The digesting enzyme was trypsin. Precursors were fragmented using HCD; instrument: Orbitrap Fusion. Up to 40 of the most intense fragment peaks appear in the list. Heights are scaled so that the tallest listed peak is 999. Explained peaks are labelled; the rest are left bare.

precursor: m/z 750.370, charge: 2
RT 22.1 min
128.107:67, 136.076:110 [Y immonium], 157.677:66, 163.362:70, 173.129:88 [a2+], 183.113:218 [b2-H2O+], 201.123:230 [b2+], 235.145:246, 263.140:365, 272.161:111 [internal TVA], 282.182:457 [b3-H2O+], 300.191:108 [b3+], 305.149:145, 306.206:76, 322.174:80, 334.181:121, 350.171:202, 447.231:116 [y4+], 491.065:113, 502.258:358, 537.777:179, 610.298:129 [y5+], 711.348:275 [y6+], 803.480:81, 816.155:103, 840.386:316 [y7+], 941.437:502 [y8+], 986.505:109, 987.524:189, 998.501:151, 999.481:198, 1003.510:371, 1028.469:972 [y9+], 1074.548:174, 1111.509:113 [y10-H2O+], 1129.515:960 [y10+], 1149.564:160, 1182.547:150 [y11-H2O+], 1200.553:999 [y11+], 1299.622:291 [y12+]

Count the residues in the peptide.
Length: 14 residues.

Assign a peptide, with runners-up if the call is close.
* VTVATSTETYSGQR [0.99]

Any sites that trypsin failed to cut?
Zero missed sites.

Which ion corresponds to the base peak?
The signal at m/z 1200.553 corresponds to y11+, namely the last 11 residues (ATSTETYSGQR), charge 1+.

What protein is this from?
Protoporphyrinogen oxidase (hemY, A0A0D8FXA6), residues 240 to 253.

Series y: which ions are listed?
y4, y5, y6, y7, y8, y9, y10, y11 and y12.